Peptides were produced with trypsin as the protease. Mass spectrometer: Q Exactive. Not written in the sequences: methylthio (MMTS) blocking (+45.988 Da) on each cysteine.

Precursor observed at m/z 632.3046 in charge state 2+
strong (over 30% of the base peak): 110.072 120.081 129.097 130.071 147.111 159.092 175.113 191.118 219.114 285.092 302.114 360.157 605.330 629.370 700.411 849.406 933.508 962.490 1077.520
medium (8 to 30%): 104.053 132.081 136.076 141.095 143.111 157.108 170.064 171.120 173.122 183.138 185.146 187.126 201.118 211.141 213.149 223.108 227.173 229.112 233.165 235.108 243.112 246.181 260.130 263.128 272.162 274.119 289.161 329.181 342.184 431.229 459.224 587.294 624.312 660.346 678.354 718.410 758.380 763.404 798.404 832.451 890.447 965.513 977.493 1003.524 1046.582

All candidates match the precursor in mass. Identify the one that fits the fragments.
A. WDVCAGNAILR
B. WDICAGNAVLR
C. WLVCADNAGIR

(B)
b and y ions matched: 3 for A, 6 for B and 1 for C.

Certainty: near certain
Peak identities: 629.370 y6, 700.411 y7, 849.406 y8, 962.490 y9, 1077.520 y10, 302.114 b2, 157.108 y1-H2O, 274.119 a2, 159.092 Imm-W